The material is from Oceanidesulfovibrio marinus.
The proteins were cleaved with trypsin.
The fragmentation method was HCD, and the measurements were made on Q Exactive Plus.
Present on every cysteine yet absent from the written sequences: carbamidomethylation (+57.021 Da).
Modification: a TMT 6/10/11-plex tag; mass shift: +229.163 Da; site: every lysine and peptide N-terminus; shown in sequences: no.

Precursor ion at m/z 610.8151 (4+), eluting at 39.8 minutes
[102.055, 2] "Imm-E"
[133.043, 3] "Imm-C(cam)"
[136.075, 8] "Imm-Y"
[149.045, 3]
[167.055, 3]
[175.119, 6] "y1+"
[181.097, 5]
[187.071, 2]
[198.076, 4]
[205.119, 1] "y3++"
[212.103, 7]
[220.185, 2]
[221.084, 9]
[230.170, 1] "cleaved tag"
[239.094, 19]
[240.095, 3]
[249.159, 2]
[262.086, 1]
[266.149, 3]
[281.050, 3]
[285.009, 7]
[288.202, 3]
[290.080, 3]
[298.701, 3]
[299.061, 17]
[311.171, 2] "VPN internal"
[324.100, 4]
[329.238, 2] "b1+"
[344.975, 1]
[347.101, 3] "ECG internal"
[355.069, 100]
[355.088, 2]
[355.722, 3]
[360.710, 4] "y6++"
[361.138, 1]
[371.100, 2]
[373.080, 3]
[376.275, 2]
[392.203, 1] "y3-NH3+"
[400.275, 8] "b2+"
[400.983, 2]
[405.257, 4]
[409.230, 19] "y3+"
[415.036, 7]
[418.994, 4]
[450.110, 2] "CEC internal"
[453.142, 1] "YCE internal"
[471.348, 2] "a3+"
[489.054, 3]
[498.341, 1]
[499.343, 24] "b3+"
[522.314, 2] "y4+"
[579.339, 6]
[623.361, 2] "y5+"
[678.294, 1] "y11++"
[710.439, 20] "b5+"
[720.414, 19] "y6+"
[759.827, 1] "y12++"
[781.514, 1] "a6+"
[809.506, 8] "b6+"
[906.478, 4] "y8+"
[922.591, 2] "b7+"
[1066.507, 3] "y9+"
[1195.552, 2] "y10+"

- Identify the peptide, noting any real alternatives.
  VAVPNVIYCECGEPTLPHR
How sure: very high, 99%
Alternatives: -

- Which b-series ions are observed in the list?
  b1, b2, b3, b5, b6 and b7.

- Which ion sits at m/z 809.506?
  The peak at m/z 809.506 is assigned to b6+, which represents the first 6 residues (VAVPNV), charge 1+.

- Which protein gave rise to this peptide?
  Large ribosomal subunit protein bL32 (rpmF, A0A6P1ZDM5), residues 22 to 40.

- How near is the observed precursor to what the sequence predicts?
  The deviation from the calculated m/z of 610.8133 is +2.9 ppm.